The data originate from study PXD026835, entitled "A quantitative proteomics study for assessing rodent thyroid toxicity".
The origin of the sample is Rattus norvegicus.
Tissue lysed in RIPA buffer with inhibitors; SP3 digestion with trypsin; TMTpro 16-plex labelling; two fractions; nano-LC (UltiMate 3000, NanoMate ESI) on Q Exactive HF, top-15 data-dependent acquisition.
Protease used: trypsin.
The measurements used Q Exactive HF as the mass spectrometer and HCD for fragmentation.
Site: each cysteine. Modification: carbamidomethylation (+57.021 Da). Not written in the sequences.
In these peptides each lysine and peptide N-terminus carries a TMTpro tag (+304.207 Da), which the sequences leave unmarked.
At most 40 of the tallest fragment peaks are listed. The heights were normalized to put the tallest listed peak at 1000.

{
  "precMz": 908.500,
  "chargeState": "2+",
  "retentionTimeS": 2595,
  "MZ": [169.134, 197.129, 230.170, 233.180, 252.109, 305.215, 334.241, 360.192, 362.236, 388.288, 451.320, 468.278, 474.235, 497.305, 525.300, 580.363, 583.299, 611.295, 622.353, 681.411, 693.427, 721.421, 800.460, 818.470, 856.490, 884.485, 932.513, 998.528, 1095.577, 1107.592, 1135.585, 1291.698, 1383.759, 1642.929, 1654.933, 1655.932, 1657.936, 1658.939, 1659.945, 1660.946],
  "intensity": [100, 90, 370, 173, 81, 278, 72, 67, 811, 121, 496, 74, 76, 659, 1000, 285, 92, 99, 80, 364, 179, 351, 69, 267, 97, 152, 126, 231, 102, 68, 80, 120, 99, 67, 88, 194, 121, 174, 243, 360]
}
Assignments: y1 +K at 451.320, y2 +E at 580.363, y3 +T at 681.411, y4 +H at 818.470, y5 +N at 932.513, y6 +Y at 1095.577, y8 +PV at 1291.698, b1 +G at 362.236, b2 +Y at 525.300, b3 +P at 622.353, b4 +V at 721.421, b5 +Y at 884.485, b6 +N at 998.528, b7 +H at 1135.585, y4-H2O at 800.460, a1 at 334.241, a2 at 497.305, a4 at 693.427, a5 at 856.490, a7 at 1107.592, PV-CO internal at 169.134, PV internal at 197.129, NH internal at 252.109, YPV internal at 360.192, PVYN internal at 474.235, PVYNH internal at 611.295, tag ion at 305.215
Assignment: GYPVYNHTEK (0.99)
Modified residues: only the fixed ones | Calculated mass: 1814.9812 Da | Explained intensity: 75% | Bond coverage: 9 of 9 | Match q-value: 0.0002 | Species: Rattus norvegicus | Order taken from the database: none